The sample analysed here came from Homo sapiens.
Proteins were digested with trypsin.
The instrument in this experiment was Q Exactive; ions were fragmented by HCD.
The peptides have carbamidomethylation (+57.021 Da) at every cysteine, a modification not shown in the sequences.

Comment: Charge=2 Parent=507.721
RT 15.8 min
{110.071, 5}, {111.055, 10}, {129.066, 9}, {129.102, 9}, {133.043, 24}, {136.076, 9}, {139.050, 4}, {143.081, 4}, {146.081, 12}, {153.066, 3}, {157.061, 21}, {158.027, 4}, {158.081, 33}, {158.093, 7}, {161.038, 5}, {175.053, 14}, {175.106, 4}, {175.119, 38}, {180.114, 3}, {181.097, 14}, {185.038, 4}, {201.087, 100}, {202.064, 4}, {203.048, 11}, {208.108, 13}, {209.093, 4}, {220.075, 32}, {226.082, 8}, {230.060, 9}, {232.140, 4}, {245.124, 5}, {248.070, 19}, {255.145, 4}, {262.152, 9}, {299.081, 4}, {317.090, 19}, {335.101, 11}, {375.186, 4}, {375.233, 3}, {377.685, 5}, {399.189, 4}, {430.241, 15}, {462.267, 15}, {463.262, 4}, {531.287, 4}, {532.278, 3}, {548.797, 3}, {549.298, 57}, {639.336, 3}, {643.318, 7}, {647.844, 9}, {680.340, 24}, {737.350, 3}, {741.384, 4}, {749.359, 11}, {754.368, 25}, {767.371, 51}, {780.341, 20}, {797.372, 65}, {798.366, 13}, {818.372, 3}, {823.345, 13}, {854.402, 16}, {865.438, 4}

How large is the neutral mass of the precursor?
1013.427 Da, which is the difference m/z − 1.00728 multiplied by 2.

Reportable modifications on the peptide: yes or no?
No, there is none to report.

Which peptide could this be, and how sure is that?
CSSMSSLSR
P(correct): 99%

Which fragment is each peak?
133.043 a1; 158.093 y1-NH3; 175.119 y1; 220.075 a2; 230.060 b2-H2O; 245.124 y2-NH3; 248.070 b2; 262.152 y2; 317.090 b3-H2O; 335.101 b3; 375.186 y7-H2O²⁺; 375.233 y3; 462.267 y4; 531.287 y5-H2O; 532.278 y5-NH3; 549.298 y5; 680.340 y6; 749.359 y7-H2O; 767.371 y7; 854.402 y8

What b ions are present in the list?
b2 and b3.

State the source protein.
Protein transport protein Sec16A (SEC16A, O15027), residues 2293 to 2301.